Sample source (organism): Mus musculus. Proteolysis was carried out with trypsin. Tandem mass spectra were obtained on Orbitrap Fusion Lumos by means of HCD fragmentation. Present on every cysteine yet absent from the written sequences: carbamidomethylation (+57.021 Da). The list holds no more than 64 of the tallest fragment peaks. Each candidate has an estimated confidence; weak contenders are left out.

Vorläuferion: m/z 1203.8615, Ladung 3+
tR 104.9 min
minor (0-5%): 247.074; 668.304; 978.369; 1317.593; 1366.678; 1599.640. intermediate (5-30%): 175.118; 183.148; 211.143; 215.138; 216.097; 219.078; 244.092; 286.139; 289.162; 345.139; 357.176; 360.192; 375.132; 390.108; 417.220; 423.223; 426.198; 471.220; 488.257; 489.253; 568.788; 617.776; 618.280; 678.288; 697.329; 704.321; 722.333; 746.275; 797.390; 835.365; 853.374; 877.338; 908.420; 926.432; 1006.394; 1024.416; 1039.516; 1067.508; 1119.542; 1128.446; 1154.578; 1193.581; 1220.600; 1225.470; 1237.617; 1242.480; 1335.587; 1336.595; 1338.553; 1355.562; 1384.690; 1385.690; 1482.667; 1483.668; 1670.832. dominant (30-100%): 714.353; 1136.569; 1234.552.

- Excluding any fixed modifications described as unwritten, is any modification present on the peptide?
  Yes. The peptide carries the following: phosphorylation on T24.

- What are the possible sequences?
  - LTYSQEMCDNIQDMLGDLFTPIET[+79.9663]PEAQNR, probability 99%

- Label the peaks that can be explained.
  y1 = 175.12, int(PI-CO) = 183.15, int(PI) = 211.14, b2 = 215.14, int(SQ) = 216.10, int(DM-CO) = 219.08, int(QD) = 244.09, int(DM) = 247.07, int(LGD) = 286.14, y2 = 289.16, int(SQE) = 345.14, int(IQD) = 357.18, b3-H2O = 360.19, int(QDM) = 375.13, int(CDN) = 390.11, y3 = 417.22, int(PEAQ) = 426.20, int(DNIQ) = 471.22, y4 = 488.26, y10-H3PO4^2 = 568.79, y10^2 = 617.78, y10^2 M+1 = 618.28, y11^2 = 668.30, y6-NH3 = 697.33, b6-H2O = 704.32, y6 = 714.35, b6 = 722.33, y7-H3PO4 = 797.39, b7-H2O = 835.37, b7 = 853.37, y8-H3PO4 = 926.43, y8-H2O = 1006.39, y8 = 1024.42, y9-H3PO4 = 1039.52, b9 = 1128.45, y10-H3PO4 = 1136.57, b10-NH3 = 1225.47, y10 = 1234.55, y11-H3PO4 = 1237.62, b10 = 1242.48, y11-H2O = 1317.59, y11 = 1335.59, y11 M+1 = 1336.60, b11-NH3 = 1338.55, b11 = 1355.56, y12-H3PO4 = 1384.69, y12-H3PO4 M+1 = 1385.69, y12 = 1482.67, y12 M+1 = 1483.67

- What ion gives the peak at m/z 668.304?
  Ion: y11^2. m/z: 668.304. Corresponds to the last 11 residues (TPIETPEAQNR), charge 2+.

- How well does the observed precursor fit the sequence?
  The calculated value is m/z 1203.8576, and the resulting error is +3.2 ppm.